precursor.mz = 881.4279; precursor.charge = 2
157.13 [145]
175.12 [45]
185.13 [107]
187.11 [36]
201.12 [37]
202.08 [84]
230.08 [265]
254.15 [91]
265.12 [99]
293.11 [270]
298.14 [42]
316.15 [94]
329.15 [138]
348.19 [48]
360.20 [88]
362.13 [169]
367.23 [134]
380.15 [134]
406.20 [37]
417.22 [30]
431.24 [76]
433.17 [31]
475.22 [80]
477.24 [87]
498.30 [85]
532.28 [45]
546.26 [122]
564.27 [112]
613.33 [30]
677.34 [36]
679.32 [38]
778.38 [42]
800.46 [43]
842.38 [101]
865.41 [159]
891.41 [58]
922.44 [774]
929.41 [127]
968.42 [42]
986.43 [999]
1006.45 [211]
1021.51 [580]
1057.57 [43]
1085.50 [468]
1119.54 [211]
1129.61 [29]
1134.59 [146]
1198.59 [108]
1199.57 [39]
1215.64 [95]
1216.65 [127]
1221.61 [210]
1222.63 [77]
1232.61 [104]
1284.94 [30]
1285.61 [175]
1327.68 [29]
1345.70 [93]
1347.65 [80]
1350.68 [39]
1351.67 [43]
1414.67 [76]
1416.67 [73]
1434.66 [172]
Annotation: 175.12 is y1 +R, 360.20 is y3 +GQ, 431.24 is y4 +A, 532.28 is y5 +T, 679.32 is y6 +M[Oxidation], 842.38 is y7 +Y, 929.41 is y8 +S, 986.43 is y9 +G, 1085.50 is y10 +V, 1198.59 is y11 +L, 1285.61 is y12 +S, 1414.67 is y13 +E, 185.13 is b2 +AI, 348.19 is b3 +Y, 477.24 is b4 +E, 564.27 is b5 +S, 677.34 is b6 +L, 778.38 is y7-CH4SO, 865.41 is y8-CH4SO, 922.44 is y9-CH4SO, 968.42 is y9-H2O, 1021.51 is y10-CH4SO, 1134.59 is y11-CH4SO, 546.26 is b5-H2O, 157.13 is a2, 362.13 is int YES-H2O, 380.15 is int YES, 406.20 is int IYE
Proposed peptide: AIYESLVGSYM[Oxidation]TAGQR
Probability: 99%
Other candidates: nothing close
Modifications: oxidation on M11
Monoisotopic mass: 1760.8403 Da
Precursor mass error: +0.5 ppm
Intensity explained: 60%
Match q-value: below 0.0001
Source protein: N-succinylglutamate 5-semialdehyde dehydrogenase (B9G79_17635, A0A1Z3NCT5)
Organism: Bdellovibrio bacteriovorus
Residues whose order the peaks leave open: A1-I2, G14-Q15

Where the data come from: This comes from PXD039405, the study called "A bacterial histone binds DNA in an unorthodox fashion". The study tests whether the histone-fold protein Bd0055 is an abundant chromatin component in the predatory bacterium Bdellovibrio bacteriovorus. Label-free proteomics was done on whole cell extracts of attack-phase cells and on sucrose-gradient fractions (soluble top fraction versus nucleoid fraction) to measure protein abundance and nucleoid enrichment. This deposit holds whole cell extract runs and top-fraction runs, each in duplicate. Conditions of this sample: organism: Bdellovibrio bacteriovorus; material: cells; extract: whole cell extract; method: Q Exactive, HCD, 120 min gradient. Proteolysis: trypsin. Frag. method: HCD.